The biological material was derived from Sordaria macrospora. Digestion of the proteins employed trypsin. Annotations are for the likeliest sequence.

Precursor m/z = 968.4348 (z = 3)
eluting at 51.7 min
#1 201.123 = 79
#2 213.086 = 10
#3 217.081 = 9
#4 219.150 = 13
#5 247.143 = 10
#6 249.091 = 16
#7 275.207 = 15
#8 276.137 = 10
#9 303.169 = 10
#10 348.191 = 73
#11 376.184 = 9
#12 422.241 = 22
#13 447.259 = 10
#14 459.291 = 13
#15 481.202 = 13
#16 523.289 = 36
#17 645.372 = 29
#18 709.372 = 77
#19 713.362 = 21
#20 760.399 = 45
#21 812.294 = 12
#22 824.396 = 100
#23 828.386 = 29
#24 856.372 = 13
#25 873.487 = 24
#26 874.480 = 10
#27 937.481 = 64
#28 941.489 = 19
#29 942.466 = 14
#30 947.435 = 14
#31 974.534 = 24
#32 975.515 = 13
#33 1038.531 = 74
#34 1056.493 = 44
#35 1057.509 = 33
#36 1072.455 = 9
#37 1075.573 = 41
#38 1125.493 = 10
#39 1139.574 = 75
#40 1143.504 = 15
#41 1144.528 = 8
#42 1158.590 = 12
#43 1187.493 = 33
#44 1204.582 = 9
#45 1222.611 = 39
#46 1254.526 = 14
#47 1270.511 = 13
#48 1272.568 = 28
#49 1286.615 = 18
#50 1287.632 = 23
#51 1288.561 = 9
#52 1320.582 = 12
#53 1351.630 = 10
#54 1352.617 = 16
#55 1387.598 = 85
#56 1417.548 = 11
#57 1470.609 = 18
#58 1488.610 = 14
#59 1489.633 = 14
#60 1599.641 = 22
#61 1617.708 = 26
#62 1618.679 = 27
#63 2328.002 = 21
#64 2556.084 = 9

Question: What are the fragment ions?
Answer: 275.207 (y2 +KK), 422.241 (y3 +M[+15.9949]), 523.289 (y4 +T), 709.372 (y5 +W), 824.396 (y6 +D), 937.481 (y7 +I), 1038.531 (y8 +T), 1139.574 (y9 +T), 1286.615 (y10 +M[+15.9949]), 2328.002 (y19), 2556.084 (y21 +VE), 201.123 (b2 +TV), 348.191 (b3 +F), 447.259 (b4 +V), 713.362 (b6 +EH), 828.386 (b7 +D), 1056.493 (b9 +LD), 1272.568 (b11 +SE), 1387.598 (b12 +D), 1617.708 (b14 +TE), 459.291 (y4-64), 645.372 (y5-64), 760.399 (y6-64), 873.487 (y7-64), 974.534 (y8-64), 1075.573 (y9-64), 1222.611 (y10-64), 217.081 (internal-SE), 219.150 (internal-VF-28), 247.143 (internal-VF), 249.091 (internal-M[+15.9949]T), 276.137 (internal-M[+15.9949]K), 376.184 (internal-FVE), 481.202 (internal-VEHD)

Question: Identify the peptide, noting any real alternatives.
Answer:
- TVFVEHDLDSEDTEM[+15.9949]TTIDWTM[+15.9949]KK (0.99)

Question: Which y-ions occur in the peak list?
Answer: y2, y3, y4, y5, y6, y7, y8, y9, y10, y19 and y21.

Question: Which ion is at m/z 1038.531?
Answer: Assignment for m/z 1038.531: y8, i.e. the last 8 residues (TIDWTMKK), charge 1+.

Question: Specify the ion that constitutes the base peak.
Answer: The peak at m/z 824.396 is y6: the last 6 residues (DWTMKK), charge 1+.

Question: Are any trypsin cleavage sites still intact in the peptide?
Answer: Total missed: 1 (after K23).